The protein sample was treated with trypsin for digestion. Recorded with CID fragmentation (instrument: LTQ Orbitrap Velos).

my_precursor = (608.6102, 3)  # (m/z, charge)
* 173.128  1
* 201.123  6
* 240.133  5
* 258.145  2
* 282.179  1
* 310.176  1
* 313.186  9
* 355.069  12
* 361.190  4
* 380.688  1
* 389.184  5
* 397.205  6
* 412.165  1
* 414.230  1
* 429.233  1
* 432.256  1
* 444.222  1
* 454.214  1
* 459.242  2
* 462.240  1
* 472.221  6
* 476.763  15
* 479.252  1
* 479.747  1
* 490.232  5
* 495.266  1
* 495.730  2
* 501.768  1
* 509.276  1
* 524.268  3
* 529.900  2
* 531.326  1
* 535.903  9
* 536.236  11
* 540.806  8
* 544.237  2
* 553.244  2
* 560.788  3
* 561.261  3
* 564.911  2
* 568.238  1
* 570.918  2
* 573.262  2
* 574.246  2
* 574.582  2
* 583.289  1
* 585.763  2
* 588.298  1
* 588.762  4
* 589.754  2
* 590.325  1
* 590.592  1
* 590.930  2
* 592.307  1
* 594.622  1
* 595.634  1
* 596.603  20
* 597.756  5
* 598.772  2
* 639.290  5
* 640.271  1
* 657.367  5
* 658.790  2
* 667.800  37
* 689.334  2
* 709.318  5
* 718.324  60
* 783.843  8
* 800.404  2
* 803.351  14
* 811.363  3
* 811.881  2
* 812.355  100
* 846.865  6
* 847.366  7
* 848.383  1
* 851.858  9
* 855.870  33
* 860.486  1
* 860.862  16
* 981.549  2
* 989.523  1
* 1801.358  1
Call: LSGMTGTADTEATEFHR, probability 0.99
Modifications: none; Precursor mass error: -3.7 ppm; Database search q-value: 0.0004; Order not shown by the fragments: T10-E11, T13-E14, F15-R17
Peak annotations:
ion	m/z
y15++	812.355
y13++	718.324
y12++	667.800
y16++	855.870
y15-H2O++	803.351
y14++	783.843
y16-NH3++	847.366
b5-H2O	472.221
b2	201.123
y16-H2O++	846.865
b4	389.184
b3-H2O	240.133
y11++	639.290
y13-H2O++	709.318
b5	490.232
y10++	588.762
a4	361.190
y5	689.334
y16+++	570.918
y12-H2O++	658.790
y3	459.242
b3	258.145
y8++	495.730
y9-H2O++	544.237
y9++	553.244
a2	173.128
y6++	380.688